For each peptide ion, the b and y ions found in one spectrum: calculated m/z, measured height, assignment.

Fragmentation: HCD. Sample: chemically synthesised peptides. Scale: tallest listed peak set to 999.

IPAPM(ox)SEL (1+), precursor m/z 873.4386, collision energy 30
211.144 70 b2
282.181 60 b3
348.177 30 y3
379.234 40 b4
495.212 30 y4
526.269 60 b5
592.265 999 y5
663.302 70 y6
742.344 110 b7
760.355 260 y7

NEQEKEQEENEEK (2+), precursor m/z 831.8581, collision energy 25
147.113 500 y1
244.093 555 b2
276.155 555 y2
372.151 721 b3
501.194 666 b4
519.241 389 y4
648.284 500 y5
694.284 444 b11^2+
710.315 999 y11^2+
758.332 389 b6
774.837 721 y12^2+
886.390 389 b7
905.385 943 y7
1034.427 833 y8
1144.475 555 b9
1162.522 943 y9
1291.565 943 y10
1387.561 833 b11

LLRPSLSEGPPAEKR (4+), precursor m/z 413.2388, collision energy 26
175.119 60 y1
192.142 10 b3^2+
227.175 50 b2
252.150 20 y4^2+
284.184 70 b5^2+
300.677 80 y5^2+
303.214 130 y2
324.170 70 y9^3+
340.726 60 b6^2+
349.203 589 y6^2+
377.714 999 y7^2+
383.277 80 b3
384.242 100 b7^2+
423.226 20 y12^3+
432.257 80 y3
442.235 300 y8^2+
448.764 20 b8^2+
475.260 470 y13^3+
477.274 100 b9^2+
485.751 839 y9^2+
503.294 120 y4
512.955 879 y14^3+
542.293 30 y10^2+
567.361 529 b5
585.809 20 y11^2+
600.346 699 y5
634.336 30 y12^2+
680.445 280 b6
697.399 110 y6
754.421 140 y7
767.477 50 b7
883.463 10 y8

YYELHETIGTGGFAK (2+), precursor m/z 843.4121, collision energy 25
147.113 190 y1
218.150 200 y2
327.134 370 b2
365.218 50 y3
422.240 70 y4
456.177 669 b3
479.261 160 y5
559.285 669 y11^2+
569.261 180 b4
580.309 110 y6
615.828 539 y12^2+
637.330 579 y7
661.307 60 b12^2+
680.349 599 y13^2+
706.320 450 b5
734.841 20 b13^2+
750.414 250 y8
761.880 300 y14^2+
770.359 20 b14^2+
835.362 470 b6
851.462 609 y9
936.410 180 b7
980.505 909 y10
1049.494 200 b8
1106.515 80 b9
1117.564 999 y11
1207.563 80 b10
1230.648 280 y12
1264.584 30 b11
1321.606 140 b12
1359.690 190 y13
1468.674 160 b13
1539.711 160 b14

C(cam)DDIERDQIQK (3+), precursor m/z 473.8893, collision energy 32
147.113 879 y1
275.171 220 y2
276.065 300 b2
388.255 70 y3
391.092 250 b3
394.225 240 y6^2+
458.746 719 y7^2+
515.288 559 y8^2+
516.706 170 b8^2+
572.801 999 y9^2+
630.315 879 y10^2+
631.341 140 y5
787.442 60 y6
916.485 50 y7
1032.405 210 b8
1145.489 90 b9

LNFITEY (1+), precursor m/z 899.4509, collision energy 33
182.081 10 y1
228.134 999 b2
311.124 20 y2
375.203 859 b3
412.171 40 y3
488.287 20 b4
589.334 20 b5

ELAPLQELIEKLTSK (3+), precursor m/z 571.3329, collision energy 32
147.113 115 y1
234.145 180 y2
243.134 410 b2
288.689 16 y5^2+
314.171 49 b3
335.193 180 y3
409.753 49 y7^2+
448.277 147 y4
466.295 82 y8^2+
530.816 82 y9^2+
576.372 164 y5
594.845 311 y10^2+
651.387 393 y11^2+
699.914 999 y12^2+
705.414 246 y6
735.432 393 y13^2+
791.974 16 y14^2+
818.498 180 y7
931.582 115 y8
1060.625 147 y9
1188.683 98 y10
1301.767 33 y11

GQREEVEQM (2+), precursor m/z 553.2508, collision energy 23
150.058 310 y1
186.087 30 b2
278.117 380 y2
342.188 40 b3
350.175 30 b6^2+
407.159 120 y3
414.696 240 b7^2+
471.231 30 b4
478.725 769 b8^2+
506.228 40 y4
600.274 200 b5
699.342 739 b6
828.385 999 b7
920.414 40 y7
956.443 460 b8

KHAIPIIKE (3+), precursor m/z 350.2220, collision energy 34
148.060 172 y1
169.103 31 b3^2+
225.645 31 b4^2+
266.161 328 b2
274.171 78 b5^2+
276.155 999 y2
300.192 390 y5^2+
337.198 749 b3
389.239 468 y3
450.282 219 b4
502.324 156 y4
547.335 16 b5
599.376 203 y5